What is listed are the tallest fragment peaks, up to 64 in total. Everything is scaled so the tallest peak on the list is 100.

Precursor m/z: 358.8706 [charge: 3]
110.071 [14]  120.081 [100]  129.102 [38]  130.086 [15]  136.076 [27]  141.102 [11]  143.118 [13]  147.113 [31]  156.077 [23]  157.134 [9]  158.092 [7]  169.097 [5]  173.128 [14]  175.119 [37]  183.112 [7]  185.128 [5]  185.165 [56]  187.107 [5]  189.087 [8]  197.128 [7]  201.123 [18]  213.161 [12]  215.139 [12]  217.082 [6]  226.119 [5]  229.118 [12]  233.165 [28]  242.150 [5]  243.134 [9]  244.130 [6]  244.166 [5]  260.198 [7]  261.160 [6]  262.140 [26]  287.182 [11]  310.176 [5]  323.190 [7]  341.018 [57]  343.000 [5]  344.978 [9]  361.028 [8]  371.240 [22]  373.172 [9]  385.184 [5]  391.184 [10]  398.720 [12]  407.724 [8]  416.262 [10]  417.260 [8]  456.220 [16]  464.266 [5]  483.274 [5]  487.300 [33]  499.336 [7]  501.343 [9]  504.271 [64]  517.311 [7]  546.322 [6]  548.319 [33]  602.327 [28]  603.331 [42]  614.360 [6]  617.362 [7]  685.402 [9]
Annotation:
ion	m/z
imm F	120.081
y1	175.119
a2	233.165
y3	371.240
y7-H2O^2	398.720
y6	685.402
y7^2	407.724
y4	499.336
y1-NH3	158.092
y5	614.360
b2	261.160
y8^2	464.266
Candidate: FLEADKPVR - very high
Modified residues: none
Chemical formula: C49H79N13O14
Theoretical neutral mass: 1073.5869 Da
Matched intensity: 23%
Backbone bonds with an ion: 7 of 8
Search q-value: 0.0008
Observed mass: 1073.590 Da

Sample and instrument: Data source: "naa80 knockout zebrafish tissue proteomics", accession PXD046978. Sample source (organism): Danio rerio. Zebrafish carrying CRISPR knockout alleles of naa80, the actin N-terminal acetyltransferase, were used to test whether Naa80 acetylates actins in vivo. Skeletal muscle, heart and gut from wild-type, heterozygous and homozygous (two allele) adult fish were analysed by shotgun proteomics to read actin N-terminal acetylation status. Proteolysis: trypsin. Run on Orbitrap Exploris 480, fragmented with HCD.